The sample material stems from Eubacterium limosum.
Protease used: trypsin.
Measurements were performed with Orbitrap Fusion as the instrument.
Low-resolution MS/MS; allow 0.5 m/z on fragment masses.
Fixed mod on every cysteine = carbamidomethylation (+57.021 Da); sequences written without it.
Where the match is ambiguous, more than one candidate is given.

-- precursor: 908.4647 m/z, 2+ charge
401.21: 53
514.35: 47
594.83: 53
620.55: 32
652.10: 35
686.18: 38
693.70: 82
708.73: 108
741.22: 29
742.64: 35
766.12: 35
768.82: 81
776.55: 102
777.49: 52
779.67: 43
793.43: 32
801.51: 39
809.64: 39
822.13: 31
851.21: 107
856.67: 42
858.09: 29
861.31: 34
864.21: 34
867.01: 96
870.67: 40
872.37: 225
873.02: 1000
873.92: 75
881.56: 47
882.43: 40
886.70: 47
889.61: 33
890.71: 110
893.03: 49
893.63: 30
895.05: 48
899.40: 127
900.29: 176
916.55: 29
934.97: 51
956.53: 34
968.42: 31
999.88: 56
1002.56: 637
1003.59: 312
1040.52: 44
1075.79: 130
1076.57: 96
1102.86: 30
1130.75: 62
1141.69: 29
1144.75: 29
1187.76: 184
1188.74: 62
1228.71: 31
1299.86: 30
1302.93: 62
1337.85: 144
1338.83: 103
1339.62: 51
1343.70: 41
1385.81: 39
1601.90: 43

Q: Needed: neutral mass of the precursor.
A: 1814.915 Da. Working: subtract the proton mass 1.00728 from the m/z, then multiply by 2.

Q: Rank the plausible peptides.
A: DVADIDGKPEGVAFNIR [secure, 99%]

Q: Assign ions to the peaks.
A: y5 = 620.55; y7 = 776.55; y9 = 1002.56; y10 = 1130.75; y11 = 1187.76; y12++ = 652.10; y13++ = 708.73; y14++ = 766.12; y15 = 1601.90; y15++ = 801.51; y16++ = 851.21; b4 = 401.21; b5 = 514.35; b10 = 1040.52; b9-H2O = 893.63; p-H2O++ = 899.40; y7 M+1 = 777.49; y9 M+1 = 1003.59; y11 M+1 = 1188.74

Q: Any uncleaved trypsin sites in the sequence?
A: None were missed.

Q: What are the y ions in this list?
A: y5, y7, y9, y10, y11, y12, y13, y14, y15 and y16.

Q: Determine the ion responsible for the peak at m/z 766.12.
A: The m/z 766.12 peak is y14++, meaning the last 14 residues (DIDGKPEGVAFNIR), charge 2+.